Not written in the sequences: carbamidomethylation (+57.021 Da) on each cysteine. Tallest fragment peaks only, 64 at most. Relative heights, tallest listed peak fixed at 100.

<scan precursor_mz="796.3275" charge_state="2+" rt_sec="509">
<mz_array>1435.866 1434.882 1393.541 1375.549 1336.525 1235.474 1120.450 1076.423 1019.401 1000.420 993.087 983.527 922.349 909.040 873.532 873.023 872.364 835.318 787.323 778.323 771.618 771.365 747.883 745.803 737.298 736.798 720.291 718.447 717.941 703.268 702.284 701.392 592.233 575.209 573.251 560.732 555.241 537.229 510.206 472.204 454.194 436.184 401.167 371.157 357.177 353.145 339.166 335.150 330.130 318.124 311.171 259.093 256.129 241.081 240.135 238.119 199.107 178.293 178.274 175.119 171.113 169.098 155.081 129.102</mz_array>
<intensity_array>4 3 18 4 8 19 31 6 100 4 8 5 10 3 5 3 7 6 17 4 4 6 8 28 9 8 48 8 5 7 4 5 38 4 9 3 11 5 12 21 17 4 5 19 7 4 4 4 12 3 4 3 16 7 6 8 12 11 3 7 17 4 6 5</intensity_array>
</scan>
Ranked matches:
1. TPGTDTPSDQPCCR, probability 99%
PTMs: only the fixed ones; Elemental formula: C61H98N20O26S2; Calculated mass: 1590.6403 Da; Precursor error: +0.1 ppm; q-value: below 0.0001; Taxon: Mus musculus; Measured neutral mass: 1590.640 Da; Order taken from the database: P11-C12
Annotated peaks: 155.081 internal-PG | 171.113 a2 | 175.119 y1 | 199.107 b2 | 238.119 b3-H2O | 256.129 b3 | 318.124 y2-NH3 | 335.150 y2 | 339.166 b4-H2O | 357.177 b4 | 371.157 internal-PGTD | 401.167 internal-DTPS | 454.194 b5-H2O | 472.204 b5 | 510.206 y8++ | 555.241 b6-H2O | 560.732 y9++ | 573.251 b6 | 575.209 y4-NH3 | 592.233 y4 | 703.268 y5-NH3 | 720.291 y5 | 736.798 y13-H2O++ | 737.298 y13-H2O++ isotope | 745.803 y13++ | 787.323 parent-H2O++ | 835.318 y6 | 872.364 b9 | 922.349 y7 | 1000.420 b10 | 1019.401 y8 | 1120.450 y9 | 1235.474 y10 | 1336.525 y11 | 1393.541 y12

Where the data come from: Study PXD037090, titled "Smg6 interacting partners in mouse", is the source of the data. The biological source of the sample is Mus musculus. The digestion used trypsin. Recorded with HCD fragmentation (instrument: LTQ Orbitrap Elite).